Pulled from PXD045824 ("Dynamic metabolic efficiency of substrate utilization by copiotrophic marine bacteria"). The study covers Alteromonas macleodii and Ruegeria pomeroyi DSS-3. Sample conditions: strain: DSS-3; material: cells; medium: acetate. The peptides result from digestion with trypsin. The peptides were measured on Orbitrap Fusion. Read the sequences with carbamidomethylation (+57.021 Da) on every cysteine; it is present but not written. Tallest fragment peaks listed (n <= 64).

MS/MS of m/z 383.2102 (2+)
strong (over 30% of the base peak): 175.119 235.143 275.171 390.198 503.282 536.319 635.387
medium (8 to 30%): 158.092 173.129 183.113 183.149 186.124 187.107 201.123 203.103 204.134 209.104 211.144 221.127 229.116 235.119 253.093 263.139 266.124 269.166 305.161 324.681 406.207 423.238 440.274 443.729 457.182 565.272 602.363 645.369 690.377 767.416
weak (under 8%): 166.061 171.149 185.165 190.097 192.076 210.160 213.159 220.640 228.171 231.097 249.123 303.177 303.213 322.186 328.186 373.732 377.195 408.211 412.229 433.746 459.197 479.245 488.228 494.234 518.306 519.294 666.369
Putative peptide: YVIDAGK 95%
PTMs: none; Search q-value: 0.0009; Protein: Branched-chain amino acid ABC transporter, periplasmic branched-chain amino acid binding protein, putative (SPO3291, Q5LNC1); Position in protein: 290-296; Protein's organism: Ruegeria pomeroyi; Order taken from the database: Y1-V2, G6-K7
Peak labels: 235.14 is a2; 275.17 is y3; 503.28 is y5; 390.20 is y4; 204.13 is y2; 186.12 is y2-H2O; 187.11 is y2-NH3; 263.14 is b2; 328.19 is VID internal
Probable co-eluting peptide: AHGIDAVVTEPHKR, charge 4, m/z 383.21; its peaks: 175.12 is y1; 209.10 is b2; 266.12 is b3; 303.21 is y2; 440.27 is y3; 494.23 is b5; 565.27 is b6; 666.37 is y5; 767.42 is y6